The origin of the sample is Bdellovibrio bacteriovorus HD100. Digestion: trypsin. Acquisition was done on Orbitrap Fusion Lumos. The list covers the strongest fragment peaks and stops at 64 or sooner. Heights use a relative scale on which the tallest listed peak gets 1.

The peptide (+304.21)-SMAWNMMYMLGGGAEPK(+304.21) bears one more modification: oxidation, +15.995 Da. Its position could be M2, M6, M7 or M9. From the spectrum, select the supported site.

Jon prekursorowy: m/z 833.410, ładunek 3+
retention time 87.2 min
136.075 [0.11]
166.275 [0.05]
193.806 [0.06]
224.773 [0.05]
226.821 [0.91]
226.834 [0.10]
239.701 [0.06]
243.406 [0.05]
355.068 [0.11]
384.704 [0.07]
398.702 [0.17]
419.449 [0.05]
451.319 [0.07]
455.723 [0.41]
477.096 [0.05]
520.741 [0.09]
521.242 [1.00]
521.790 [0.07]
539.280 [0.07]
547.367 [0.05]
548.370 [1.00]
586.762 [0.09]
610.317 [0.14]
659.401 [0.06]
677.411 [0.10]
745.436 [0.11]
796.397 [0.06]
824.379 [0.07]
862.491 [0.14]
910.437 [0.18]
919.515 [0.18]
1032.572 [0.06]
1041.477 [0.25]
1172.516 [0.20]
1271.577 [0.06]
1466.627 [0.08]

b2 at 539.280, b3 at 610.317 and b5 at 910.437 can be matched with the modification on M2, but not with it on M6. b3 at 610.317, b5 at 910.437 and b6 at 1041.477 can be matched with the modification on M2, but not with it on M7. A fit to b5 at 910.437, b6 at 1041.477 and b7 at 1172.516 is obtained with M2 and not with M9. With the modification at M2, the peptide reads (+304.21)-SM(+15.99)AWNMMYMLGGGAEPK(+304.21).

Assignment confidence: 0.99
Fragment annotation: 451.319 y1, 548.370 y2, 677.411 y3, 862.491 y6, 919.515 y7, 539.280 b2, 610.317 b3, 796.397 b4, 910.437 b5, 1041.477 b6, 1172.516 b7, 1466.627 b9, 659.401 y3-H2O, 1271.577 b8-CH4SO, 136.075 imm Y